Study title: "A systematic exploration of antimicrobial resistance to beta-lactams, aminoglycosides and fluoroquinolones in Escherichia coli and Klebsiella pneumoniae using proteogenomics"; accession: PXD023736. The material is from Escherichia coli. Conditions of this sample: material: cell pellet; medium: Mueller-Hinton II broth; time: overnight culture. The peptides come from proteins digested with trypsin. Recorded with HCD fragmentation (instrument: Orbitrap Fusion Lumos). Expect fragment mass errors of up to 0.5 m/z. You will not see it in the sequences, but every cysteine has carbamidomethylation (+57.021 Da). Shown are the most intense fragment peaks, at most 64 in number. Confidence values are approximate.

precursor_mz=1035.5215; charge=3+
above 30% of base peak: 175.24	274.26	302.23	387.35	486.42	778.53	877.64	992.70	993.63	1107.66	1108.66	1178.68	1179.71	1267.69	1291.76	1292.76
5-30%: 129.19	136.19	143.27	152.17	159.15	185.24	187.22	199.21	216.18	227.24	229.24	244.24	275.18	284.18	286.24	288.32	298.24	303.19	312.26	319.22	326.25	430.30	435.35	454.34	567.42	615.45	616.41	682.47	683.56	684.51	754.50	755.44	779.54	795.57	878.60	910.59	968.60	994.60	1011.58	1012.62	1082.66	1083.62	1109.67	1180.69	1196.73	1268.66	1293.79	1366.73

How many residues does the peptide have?
27 residues.

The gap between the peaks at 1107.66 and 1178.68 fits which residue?
Between the peaks lies a gap of 71.02, matching alanine (A), for which the residue mass is 71.04.

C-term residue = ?
The residue is arginine (R).

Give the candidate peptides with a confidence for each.
DWQPEVKLDLDTASSQLADDVYEVVLR, high

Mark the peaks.
y1 175.24, y2 288.32, y3 387.35, y4 486.42, y5 615.45, y6 778.53, y7 877.64, y8 992.70, y9 1107.66, y10 1178.68, y11 1291.76, b2 302.23, b3 430.30, b2-H2O 284.18, a2 274.26, a8 968.60, a9 1083.62, a10 1196.73, imm. Y 136.19, imm. W 159.15, y6 isotope 779.54, y7 isotope 878.60, y9 isotope 1108.66, y10 isotope 1179.71, y11 isotope 1292.76

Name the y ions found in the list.
y1, y2, y3, y4, y5, y6, y7, y8, y9, y10 and y11.

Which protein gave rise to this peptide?
Protein-export protein SecB (secB, P0AG88), residues 35 to 61.